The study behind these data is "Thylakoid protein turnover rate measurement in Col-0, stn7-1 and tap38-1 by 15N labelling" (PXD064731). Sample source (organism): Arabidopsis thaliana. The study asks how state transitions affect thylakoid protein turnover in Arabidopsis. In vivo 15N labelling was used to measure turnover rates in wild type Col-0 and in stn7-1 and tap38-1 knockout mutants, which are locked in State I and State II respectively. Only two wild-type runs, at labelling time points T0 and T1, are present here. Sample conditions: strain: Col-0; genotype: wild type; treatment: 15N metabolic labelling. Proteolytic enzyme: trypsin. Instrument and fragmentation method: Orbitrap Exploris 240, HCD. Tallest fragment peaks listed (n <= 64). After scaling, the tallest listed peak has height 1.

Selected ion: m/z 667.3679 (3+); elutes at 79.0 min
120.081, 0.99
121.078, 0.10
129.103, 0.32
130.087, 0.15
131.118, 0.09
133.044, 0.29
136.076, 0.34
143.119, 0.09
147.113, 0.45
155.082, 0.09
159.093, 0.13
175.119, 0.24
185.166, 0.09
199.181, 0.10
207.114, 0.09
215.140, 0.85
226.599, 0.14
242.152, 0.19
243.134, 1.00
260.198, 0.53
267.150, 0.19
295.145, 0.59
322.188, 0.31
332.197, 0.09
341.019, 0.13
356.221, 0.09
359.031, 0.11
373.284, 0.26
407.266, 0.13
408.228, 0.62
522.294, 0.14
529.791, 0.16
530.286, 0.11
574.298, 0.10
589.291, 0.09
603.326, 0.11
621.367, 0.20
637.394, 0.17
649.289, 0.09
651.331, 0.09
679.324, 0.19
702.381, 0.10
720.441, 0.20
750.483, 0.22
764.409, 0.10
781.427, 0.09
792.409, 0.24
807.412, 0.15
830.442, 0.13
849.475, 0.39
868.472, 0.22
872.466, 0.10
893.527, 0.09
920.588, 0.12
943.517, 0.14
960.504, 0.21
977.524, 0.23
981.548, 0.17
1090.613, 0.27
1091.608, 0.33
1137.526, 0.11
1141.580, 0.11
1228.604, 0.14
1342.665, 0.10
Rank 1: DFRPYLC(+57.02)QGIIYTLLK [confident, 99%]
Modified residues: carbamidomethylation on C7; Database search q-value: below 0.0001; Neutral mass: 1999.082 Da
Identified fragments: 147.113: y1 | 260.198: y2 | 373.284: y3 | 637.394: y5 | 750.483: y6 | 920.588: y8 | 679.324: b5 | 792.409: b6 | 1137.526: b9 | 129.103: y1-H2O | 130.087: y1-NH3 | 651.331: a5 | 764.409: a6 | 120.081: imm F | 133.044: imm C(cam) | 136.076: imm Y
Apparently also in the isolation window: LELQEVVDFLK (2+, m/z 666.87): 243.134: b2 | 356.221: b3 | 407.266: y3 | 522.294: y4 | 621.367: y5 | 849.475: y7